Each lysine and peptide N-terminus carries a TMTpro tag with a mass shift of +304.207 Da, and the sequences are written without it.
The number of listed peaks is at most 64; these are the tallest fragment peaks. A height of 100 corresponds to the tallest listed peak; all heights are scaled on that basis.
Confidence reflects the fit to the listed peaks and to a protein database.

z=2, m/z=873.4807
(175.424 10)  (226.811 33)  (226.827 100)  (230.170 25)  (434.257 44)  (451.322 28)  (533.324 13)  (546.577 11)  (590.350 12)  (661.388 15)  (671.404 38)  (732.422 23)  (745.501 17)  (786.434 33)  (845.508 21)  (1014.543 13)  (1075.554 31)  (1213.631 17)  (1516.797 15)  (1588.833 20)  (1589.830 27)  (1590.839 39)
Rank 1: EVGAALDDGYK
Chance of being right: 0.99
Mods: only the fixed ones
Molecular formula: C65[13C]14H126N14[15N]4O25
Precursor mass error: -1.4 ppm
Fragment assignments: 451.322 -> y1, 671.404 -> y3, 786.434 -> y4, 1014.543 -> y6, 1213.631 -> y9, 434.257 -> b1, 533.324 -> b2, 590.350 -> b3, 661.388 -> b4, 732.422 -> b5, 845.508 -> b6, 1075.554 -> b8

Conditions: Proteins were proteolysed with trypsin. Note that the instrument was Orbitrap Fusion Lumos.